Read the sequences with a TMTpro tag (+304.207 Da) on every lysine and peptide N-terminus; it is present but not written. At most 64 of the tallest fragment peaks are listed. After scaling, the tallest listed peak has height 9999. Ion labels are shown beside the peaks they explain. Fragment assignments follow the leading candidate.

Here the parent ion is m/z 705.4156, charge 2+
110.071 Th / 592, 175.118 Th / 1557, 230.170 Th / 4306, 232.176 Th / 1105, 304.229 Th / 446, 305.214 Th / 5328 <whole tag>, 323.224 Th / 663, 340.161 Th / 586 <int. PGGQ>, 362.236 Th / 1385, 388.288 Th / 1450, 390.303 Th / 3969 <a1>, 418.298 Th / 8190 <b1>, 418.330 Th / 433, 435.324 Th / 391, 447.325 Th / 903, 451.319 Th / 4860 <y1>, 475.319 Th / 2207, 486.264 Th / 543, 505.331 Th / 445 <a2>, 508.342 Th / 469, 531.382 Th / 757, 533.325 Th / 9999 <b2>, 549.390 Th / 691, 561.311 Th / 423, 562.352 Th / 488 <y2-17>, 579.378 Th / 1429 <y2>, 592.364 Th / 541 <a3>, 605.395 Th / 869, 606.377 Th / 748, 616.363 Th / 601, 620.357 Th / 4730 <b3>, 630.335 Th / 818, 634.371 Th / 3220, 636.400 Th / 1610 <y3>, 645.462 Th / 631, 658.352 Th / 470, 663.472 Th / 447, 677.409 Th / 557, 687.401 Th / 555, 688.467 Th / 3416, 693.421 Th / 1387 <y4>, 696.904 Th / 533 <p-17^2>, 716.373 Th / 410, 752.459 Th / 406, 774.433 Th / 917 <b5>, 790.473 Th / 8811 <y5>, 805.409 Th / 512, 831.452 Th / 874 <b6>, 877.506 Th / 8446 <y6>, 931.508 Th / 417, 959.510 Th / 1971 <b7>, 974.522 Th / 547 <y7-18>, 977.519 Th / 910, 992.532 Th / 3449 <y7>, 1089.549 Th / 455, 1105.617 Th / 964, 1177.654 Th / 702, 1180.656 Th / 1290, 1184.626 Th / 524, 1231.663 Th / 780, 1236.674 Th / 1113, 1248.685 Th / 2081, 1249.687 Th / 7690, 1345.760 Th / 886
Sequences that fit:
  IDSPGGQK | high, 99%
Modified residues: only the fixed ones
Theoretical neutral mass: 1408.8171 Da
Cleavages seen: 7 of 7
Organism: Mus musculus
Precursor neutral mass: 1408.817 Da
Order taken from the database: none

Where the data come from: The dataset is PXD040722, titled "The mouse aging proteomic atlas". organism=Mus musculus. The sample: strain: C57BL/6J; genotype: wild type; mixed in run: ages 6, 15, 24 and 30 months. Digest: trypsin. Acquired on Orbitrap Fusion Lumos.